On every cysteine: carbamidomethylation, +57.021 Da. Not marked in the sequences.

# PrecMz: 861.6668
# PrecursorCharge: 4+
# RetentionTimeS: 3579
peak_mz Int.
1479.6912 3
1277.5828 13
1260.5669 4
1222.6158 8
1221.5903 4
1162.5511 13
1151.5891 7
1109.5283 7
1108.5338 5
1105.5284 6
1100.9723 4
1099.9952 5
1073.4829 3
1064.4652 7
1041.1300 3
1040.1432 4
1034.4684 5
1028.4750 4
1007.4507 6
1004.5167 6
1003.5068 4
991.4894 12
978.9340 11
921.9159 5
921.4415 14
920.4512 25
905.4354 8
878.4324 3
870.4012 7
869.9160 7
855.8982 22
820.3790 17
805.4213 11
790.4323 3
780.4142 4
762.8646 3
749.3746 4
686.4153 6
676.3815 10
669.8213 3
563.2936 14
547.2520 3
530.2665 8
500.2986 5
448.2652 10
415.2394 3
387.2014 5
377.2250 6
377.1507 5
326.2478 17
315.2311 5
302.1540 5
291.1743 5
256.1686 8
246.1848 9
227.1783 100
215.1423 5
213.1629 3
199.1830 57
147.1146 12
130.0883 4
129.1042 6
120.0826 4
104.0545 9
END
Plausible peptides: {"IIVPGFIDIHSHGGYGWDAMDGNADEIDAMVK": "90%"}
Modified residues: none; Chemical formula: C153H227N39O48S2; Calculated mass: 3442.5962 Da; Precursor error: +12.2 ppm; Bonds covered: 14 of 31; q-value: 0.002; Protein: N-acetylglucosamine-6-phosphate deacetylase (nagA, A0AAW9JQN7); Taxon: Carnobacterium maltaromaticum; Order taken from the database: P4-M20
Labelled peaks: 227.1783 [b2] | 199.1830 [a2] | 920.4512 [y8] | 326.2478 [b3] | 563.2936 [y5] | 1277.5828 [y12] | 1162.5511 [y11] | 991.4894 [y9] | 147.1146 [y1] | 805.4213 [y7] | 448.2652 [y4] | 676.3815 [y6] | 246.1848 [y2] | 104.0545 [immonium M] | 530.2665 [int(PGFID)] | 129.1042 [y1-H2O] | 377.2250 [y3] | 1105.5284 [y10] | 302.1540 [int(PGF)] | 1260.5669 [y12-NH3] | 120.0826 [immonium F] | 130.0883 [y1-NH3] | 1040.1432 [y29(3+)] | 415.2394 [int(PGFI)] | 213.1629 [int(IV)]
Probably co-isolated: GVVMILTEMNQMQVK/2 at m/z 860.95, with 256.1686 [b3] | 500.2986 [b5] | 878.4324 [y7] | 1108.5338 [y9]

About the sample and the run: Sample conditions: material: bacterial cells; medium: meat simulation medium; time: exponential growth phase. Proteins were cut into peptides with trypsin. Setup: Q Exactive HF-X, HCD.